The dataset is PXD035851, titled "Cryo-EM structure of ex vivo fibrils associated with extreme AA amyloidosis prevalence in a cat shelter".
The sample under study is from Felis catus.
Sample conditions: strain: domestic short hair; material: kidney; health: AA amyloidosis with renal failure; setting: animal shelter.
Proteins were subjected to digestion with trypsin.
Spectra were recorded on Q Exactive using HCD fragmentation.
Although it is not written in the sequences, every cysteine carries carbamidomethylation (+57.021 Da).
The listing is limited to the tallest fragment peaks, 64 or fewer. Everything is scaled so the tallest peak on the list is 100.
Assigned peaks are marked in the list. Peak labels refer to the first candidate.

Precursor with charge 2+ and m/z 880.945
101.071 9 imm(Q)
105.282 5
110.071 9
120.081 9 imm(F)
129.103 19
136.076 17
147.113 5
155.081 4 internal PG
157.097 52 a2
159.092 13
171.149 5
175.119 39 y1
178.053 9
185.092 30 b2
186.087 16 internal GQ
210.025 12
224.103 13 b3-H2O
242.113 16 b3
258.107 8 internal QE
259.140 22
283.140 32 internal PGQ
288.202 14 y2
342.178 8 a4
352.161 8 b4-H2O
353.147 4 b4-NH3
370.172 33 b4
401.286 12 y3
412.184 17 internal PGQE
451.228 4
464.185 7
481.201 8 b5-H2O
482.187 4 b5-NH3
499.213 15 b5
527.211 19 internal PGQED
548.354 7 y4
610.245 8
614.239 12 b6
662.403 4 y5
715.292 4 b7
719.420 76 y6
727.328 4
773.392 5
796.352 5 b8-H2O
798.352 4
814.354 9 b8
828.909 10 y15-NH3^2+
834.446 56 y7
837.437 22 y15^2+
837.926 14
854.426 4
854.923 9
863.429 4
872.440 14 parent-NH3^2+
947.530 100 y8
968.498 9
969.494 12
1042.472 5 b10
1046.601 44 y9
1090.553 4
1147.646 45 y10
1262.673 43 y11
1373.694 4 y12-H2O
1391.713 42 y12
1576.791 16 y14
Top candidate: SPGQEDTVLN(+0.98)GNFIIR, very high, 99%
Modified residues: deamidation on N10
Theoretical neutral mass: 1759.8741 Da
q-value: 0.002
Taxon: Felis catus
Precursor neutral mass: 1759.875 Da
Order taken from the database: none